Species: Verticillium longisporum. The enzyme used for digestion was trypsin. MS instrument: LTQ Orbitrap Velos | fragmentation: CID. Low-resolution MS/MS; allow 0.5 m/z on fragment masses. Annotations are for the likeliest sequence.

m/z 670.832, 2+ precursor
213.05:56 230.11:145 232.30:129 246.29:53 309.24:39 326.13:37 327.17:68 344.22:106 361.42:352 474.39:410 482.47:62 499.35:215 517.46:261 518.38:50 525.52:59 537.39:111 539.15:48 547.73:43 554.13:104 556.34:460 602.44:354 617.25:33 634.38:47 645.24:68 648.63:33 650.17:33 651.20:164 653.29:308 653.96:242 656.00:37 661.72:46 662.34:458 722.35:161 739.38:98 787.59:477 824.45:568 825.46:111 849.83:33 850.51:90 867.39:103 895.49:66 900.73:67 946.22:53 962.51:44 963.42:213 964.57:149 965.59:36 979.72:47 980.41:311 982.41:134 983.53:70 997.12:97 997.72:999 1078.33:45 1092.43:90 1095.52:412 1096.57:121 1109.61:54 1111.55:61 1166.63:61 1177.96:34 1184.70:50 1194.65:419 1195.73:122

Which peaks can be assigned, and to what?
232.30 is y2 | 361.42 is y3 | 474.39 is y4 | 602.44 is y5 | 787.59 is y7 | 900.73 is y8 | 997.72 is y9 | 499.35 is y9(2+) | 556.34 is y10(2+) | 230.11 is b2 | 344.22 is b3 | 554.13 is b5 | 739.38 is b7 | 867.39 is b8 | 980.41 is b9 | 1109.61 is b10 | 1166.63 is b11 | 979.72 is y9-18 | 213.05 is b2-17 | 326.13 is b3-18 | 327.17 is b3-17 | 537.39 is b5-17 | 722.35 is b7-17 | 850.51 is b8-17 | 962.51 is b9-18

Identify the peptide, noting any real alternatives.
#1 DNNPINAQIEGR	99%